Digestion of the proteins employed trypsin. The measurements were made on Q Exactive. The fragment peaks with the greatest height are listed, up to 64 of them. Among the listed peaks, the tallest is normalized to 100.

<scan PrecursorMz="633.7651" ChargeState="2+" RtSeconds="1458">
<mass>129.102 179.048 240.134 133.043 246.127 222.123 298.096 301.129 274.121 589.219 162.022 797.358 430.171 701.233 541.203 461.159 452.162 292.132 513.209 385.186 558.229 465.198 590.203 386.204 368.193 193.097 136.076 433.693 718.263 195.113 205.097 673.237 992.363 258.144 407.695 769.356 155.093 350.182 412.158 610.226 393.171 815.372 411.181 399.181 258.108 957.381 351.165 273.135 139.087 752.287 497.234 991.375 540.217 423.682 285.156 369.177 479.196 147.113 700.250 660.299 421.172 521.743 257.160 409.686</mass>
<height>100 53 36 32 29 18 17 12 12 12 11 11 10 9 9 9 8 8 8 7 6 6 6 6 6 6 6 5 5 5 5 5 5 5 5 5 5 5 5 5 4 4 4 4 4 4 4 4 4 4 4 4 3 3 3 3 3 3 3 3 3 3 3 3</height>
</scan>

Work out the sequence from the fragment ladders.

The precursor, m/z 633.7651 with charge state 2+, has neutral mass 1265.516 Da.

With water plus a proton (19.018) as the starting point, the y ladder from the C-terminus reads:
y1 179.048: +160.030 = C(+57.02)
y2 292.132: +113.084 = L/I
y3 452.162: +160.030 = C(+57.02)
y4 589.219: +137.057 = H
y5 752.287: +163.068 = Y
How far from the last y ion to MH+? 514.24 = unidentified residues

b ions, from the N-terminus, starting at a proton (1.007):
b2 258.144: +257.137 = a gap that may be E + K, or R + T (this step gives no order)
b3 386.204: +128.060 = Q
b? 815.372: +429.168 = unidentified residues
From the final b ion to the whole peptide (MH+ minus water): 433.14 = unidentified residues

Across the two ladders, b 386.204 to the complement of y 752.287: 129.04 = E

Reading, N- to C-terminus: <gap 257.137>QEYHC(cam)LC(cam) (unresolved stretches are given as masses). Any L could be I.

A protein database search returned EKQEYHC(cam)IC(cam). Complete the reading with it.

Gap 257.137 -> EK (257.138)
Total: 1265.517 Da calculated, 1265.516 Da from the precursor.

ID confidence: 0.99
Identified fragments: y1 (179.05) | b2-H2O (240.13) | C(cam) immonium (133.04) | y2-H2O (274.12) | y4 (589.22) | b6-H2O (797.36) | int(EYH) (430.17) | int(YHC(cam)) (461.16) | y3 (452.16) | y2 (292.13) | int(QEYH) (558.23) | int(EYHC(cam)) (590.20) | b3 (386.20) | b3-H2O (368.19) | Y immonium (136.08) | y7-NH3 (992.36) | b2 (258.14) | int(EYH-H2O) (412.16) | b6 (815.37) | int(HC(cam)I) (411.18) | b6-H2O++ (399.18) | b7-H2O (957.38) | y5 (752.29) | b4-H2O (497.23) | y7-H2O (991.38) | b3-NH3 (369.18) | b7-H2O++ (479.20) | b5-H2O (660.30) | int(QEY) (421.17)